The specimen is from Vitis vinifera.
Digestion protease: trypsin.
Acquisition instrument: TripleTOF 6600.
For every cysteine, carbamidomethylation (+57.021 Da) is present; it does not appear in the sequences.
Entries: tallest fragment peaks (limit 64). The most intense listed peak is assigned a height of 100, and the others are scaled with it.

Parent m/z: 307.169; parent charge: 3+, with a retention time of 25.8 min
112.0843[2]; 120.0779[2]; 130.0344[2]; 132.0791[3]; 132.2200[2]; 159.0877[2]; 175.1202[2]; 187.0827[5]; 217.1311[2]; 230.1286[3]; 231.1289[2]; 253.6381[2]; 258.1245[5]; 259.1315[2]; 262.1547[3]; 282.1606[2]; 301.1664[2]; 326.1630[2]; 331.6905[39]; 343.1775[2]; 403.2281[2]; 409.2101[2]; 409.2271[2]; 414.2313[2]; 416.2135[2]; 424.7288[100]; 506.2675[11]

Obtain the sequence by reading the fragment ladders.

The precursor ion at m/z 307.169 carries charge 3+, so its neutral mass is 918.485 Da.

With water plus a proton (19.018) as the starting point, the y ladder from the C-terminus reads:
y1 175.1202: +156.1024 = R
y2 262.1547: +87.0345 = S
y3 409.2271: +147.0724 = F
y4 506.2675: +97.0404 = P
What remains between the final y ion and the whole peptide (MH+)? 413.22 = a gap (residues unknown)

b series, reading in from the N-terminus, initial value a proton (1.007):
b2 258.1245: +257.1172 = possibly A + W, or E + Q (order not shown)
b3 414.2313: +156.1068 = R

That gives <257.1172>RPFSR; these steps do not settle the rest.

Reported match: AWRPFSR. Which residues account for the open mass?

257.1172 Da is AW, whose residues add up to 257.116.
Peptide mass: 918.482 Da (calculated).

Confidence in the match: high, 99%
Peak labels: 112.0843 [Imm-R-NH3] | 120.0779 [Imm-F] | 175.1202 [y_1] | 230.1286 [a_2] | 253.6381 [y_4²⁺] | 258.1245 [b_2] | 259.1315 [b_2 13C] | 262.1547 [y_2] | 301.1664 [p-H2O³⁺] | 331.6905 [y_5²⁺] | 409.2271 [y_3] | 414.2313 [b_3] | 416.2135 [y_6-NH3²⁺] | 424.7288 [y_6²⁺] | 506.2675 [y_4]